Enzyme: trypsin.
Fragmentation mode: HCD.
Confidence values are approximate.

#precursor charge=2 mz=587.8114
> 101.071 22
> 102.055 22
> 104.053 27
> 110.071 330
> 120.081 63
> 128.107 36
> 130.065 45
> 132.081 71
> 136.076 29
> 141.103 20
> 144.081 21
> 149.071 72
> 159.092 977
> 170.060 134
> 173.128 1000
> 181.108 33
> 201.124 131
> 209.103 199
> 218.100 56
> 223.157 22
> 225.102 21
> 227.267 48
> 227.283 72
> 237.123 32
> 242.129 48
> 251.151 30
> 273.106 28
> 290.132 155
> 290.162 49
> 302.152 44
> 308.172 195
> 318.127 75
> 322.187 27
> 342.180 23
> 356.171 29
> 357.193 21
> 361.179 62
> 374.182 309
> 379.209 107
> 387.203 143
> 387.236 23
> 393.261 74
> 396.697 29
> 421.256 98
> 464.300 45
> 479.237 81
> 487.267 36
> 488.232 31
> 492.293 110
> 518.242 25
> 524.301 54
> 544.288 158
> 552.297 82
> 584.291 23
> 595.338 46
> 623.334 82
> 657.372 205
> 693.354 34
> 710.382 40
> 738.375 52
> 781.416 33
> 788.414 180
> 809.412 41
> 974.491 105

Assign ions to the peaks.
237.123 [y2 +AF] | 374.182 [y3 +H] | 487.267 [y4 +L] | 544.288 [y5 +G] | 657.372 [y6 +I] | 788.414 [y7 +M] | 974.491 [y8 +W] | 201.124 [b2 +SI] | 387.203 [b3 +W] | 518.242 [b4 +M] | 356.171 [y3-H2O] | 173.128 [a2] | 181.108 [internal HA-CO] | 209.103 [internal HA] | 223.157 [internal LH-CO] | 251.151 [internal LH] | 290.132 [internal WM-CO] | 302.152 [internal MIG] | 308.172 [internal GLH] | 318.127 [internal WM] | 322.187 [internal LHA] | 379.209 [internal GLHA] | 421.256 [internal IGLH] | 488.232 [internal WMIG] | 104.053 [Imm-M] | 110.071 [Imm-H] | 120.081 [Imm-F] | 159.092 [Imm-W]

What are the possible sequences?
SIWMIGLHAF, probability 0.99

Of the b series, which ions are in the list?
b2, b3 and b4.

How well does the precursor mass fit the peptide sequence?
The m/z calculates to 587.8075, so the error is +6.6 ppm.